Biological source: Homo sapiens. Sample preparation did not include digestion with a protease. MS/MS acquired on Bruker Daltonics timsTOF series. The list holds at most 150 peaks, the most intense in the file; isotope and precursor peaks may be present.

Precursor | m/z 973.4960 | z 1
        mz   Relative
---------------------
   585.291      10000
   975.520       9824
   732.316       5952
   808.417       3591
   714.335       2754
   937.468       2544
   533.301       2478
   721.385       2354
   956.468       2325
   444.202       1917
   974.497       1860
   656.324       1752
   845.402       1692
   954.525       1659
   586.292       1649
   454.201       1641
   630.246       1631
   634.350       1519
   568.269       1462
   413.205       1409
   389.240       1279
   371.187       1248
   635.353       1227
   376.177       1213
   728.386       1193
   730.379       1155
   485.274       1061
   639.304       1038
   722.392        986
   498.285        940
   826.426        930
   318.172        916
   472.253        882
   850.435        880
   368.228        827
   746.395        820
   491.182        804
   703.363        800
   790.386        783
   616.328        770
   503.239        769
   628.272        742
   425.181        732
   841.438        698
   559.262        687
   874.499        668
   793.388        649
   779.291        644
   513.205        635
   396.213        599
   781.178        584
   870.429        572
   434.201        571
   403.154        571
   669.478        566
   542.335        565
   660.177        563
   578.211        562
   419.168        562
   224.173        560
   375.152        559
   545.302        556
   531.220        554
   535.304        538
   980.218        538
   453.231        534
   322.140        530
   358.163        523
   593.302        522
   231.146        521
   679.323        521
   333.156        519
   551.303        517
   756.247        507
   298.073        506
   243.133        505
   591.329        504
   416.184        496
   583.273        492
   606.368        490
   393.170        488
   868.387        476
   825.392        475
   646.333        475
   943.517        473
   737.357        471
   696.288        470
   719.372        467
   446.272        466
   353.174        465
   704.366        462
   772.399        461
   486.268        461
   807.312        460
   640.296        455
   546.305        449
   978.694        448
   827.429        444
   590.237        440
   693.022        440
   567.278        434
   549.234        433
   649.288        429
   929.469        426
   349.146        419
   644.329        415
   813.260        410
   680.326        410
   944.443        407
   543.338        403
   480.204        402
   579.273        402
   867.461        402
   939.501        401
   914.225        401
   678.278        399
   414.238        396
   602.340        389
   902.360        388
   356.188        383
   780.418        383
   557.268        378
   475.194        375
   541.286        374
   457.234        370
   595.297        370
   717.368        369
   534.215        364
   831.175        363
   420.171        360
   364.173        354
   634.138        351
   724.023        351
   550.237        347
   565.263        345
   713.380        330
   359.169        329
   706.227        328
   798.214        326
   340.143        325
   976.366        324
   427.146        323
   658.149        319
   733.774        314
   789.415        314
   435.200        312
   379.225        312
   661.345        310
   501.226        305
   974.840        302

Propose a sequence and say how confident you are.
KLFGSTSSF - 99%

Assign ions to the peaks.
322.140 y3-H2O | 340.143 y3 | 393.170 int FGST | 446.272 b4 | 533.301 b5 | 616.328 b6-H2O | 634.350 b6 | 635.353 b6 M+1 | 703.363 b7-H2O | 704.366 b7-H2O M+1 | 721.385 b7 | 722.392 b7 M+1 | 732.316 y7 | 780.418 a8 | 790.386 b8-H2O | 808.417 b8 | 845.402 y8 | 956.468 p-NH3
Probably co-isolated: FAVAPNQNL/1 at m/z 973.50, with 486.268 b5 | 585.291 y5 | 656.324 y6 | 826.426 y8